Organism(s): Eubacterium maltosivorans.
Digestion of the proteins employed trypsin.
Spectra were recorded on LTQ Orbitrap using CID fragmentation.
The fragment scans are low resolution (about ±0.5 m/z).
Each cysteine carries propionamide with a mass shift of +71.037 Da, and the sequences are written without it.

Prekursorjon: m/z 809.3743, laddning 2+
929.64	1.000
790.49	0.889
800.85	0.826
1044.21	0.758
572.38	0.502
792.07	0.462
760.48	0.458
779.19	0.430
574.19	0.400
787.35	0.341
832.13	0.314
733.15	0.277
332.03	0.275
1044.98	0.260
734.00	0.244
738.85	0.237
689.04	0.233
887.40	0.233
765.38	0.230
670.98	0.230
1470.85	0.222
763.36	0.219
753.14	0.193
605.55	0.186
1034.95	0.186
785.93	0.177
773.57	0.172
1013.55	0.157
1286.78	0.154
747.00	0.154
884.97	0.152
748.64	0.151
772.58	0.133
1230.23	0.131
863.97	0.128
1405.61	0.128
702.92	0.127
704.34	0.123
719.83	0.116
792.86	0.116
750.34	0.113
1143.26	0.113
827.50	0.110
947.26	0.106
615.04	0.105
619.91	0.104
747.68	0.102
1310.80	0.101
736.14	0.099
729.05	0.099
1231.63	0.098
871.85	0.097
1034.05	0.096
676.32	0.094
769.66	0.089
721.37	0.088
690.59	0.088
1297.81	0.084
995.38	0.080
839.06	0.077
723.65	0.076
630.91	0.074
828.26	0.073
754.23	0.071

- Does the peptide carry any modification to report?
  None to report.

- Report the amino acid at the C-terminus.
  K, lysine.

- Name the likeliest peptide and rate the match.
  ANDSSVDPVGACVGQK (99%)

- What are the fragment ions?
  332.03 [y3]; 572.38 [y11++]; 574.19 [b6]; 670.98 [b7-H2O]; 676.32 [y6]; 689.04 [b7]; 733.15 [y7]; 832.13 [y8]; 929.64 [y9]; 995.38 [b11-H2O]; 1044.21 [y10]; 1143.26 [y11]; 1230.23 [y12]

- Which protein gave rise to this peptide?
  Transcription termination/antitermination protein NusA (nusA, A0A2A5TAB1), residues 239 to 254.

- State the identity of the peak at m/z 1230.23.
  The annotation at m/z 1230.23 is y12, which stands for the last 12 residues (SVDPVGACVGQK), charge 1+.